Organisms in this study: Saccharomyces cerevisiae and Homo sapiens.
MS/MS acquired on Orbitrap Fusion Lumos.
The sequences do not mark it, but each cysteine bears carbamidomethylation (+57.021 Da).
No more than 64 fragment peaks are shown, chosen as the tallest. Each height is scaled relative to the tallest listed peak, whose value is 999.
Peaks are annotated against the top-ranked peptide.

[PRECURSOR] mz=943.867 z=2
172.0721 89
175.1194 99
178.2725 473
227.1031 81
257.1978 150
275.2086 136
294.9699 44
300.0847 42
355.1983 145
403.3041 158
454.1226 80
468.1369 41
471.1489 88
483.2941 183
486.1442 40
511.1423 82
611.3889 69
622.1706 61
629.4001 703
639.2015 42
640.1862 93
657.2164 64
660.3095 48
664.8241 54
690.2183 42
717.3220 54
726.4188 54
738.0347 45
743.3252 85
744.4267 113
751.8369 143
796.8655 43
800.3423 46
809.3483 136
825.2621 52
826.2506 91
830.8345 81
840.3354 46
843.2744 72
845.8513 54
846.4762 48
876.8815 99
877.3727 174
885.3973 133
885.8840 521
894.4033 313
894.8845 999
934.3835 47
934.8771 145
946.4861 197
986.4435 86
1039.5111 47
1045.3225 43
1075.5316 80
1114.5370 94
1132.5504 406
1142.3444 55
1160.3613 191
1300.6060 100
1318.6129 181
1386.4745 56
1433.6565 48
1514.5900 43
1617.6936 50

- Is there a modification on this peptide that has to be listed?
  Yes. Modification(s): phosphorylation on S4.

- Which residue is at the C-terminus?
  Lysine, K.

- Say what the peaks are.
  * 275.2086 = y2
* 403.3041 = y3
* 629.4001 = y5
* 744.4267 = y6
* 946.4861 = y8
* 1075.5316 = y9
* 1132.5504 = y10
* 1318.6129 = y12
* 717.3220 = y13²⁺
* 172.0721 = b2
* 257.1978 = y2-H2O
* 611.3889 = y5-H2O
* 726.4188 = y6-H2O
* 1114.5370 = y10-H2O
* 1300.6060 = y12-H2O
* 751.8369 = y14-H3PO4²⁺
* 1617.6936 = y15-H3PO4
* 809.3483 = y15-H3PO4²⁺
* 471.1489 = b5-H3PO4
* 657.2164 = b7-H3PO4
* 843.2744 = b9-H3PO4
* 1160.3613 = b12-H3PO4
* 894.8845 = prec-H3PO4²⁺
* 227.1031 = int PE
* 355.1983 = int PEK
* 483.2941 = int PEKK

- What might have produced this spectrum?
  {"GNDS(ph)DGEGESDDPEKKK": "99%"}

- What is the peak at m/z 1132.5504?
  The peak at m/z 1132.5504 is the ion y10, which here means the last 10 residues (GESDDPEKKK), charge 1+.

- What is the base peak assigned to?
  Assignment for m/z 894.8845: prec-H3PO4²⁺, i.e. the whole peptide after loss of phosphoric acid.

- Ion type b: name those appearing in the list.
  b2.